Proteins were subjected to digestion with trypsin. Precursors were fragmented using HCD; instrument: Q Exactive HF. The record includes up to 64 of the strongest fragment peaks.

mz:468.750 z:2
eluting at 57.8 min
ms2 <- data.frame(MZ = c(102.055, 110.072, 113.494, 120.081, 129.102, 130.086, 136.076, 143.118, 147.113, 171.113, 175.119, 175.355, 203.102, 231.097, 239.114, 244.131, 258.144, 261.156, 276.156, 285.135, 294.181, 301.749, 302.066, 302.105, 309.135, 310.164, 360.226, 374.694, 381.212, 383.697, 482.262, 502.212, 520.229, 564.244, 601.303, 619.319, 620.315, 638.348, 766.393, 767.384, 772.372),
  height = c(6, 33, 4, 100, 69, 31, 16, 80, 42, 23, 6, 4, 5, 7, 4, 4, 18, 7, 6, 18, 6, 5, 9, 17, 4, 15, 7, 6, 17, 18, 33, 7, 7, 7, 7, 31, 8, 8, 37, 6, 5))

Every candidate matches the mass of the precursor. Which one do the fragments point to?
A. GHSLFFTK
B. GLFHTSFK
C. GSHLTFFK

Answer: B
Matched b and y fragment ions: 1 for A, 9 for B and 2 for C.

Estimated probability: 99%
Fragment matches:
110.072	Imm-H
120.081	Imm-F
129.102	y1-H2O
130.086	y1-NH3
143.118	a2
147.113	y1
171.113	b2
239.114	int(HT)
285.135	int(FH)
294.181	y2
310.164	y5++
374.694	y6-H2O++
381.212	y3
383.697	y6++
482.262	y4
601.303	y5-H2O
619.319	y5
766.393	y6
772.372	b7-H2O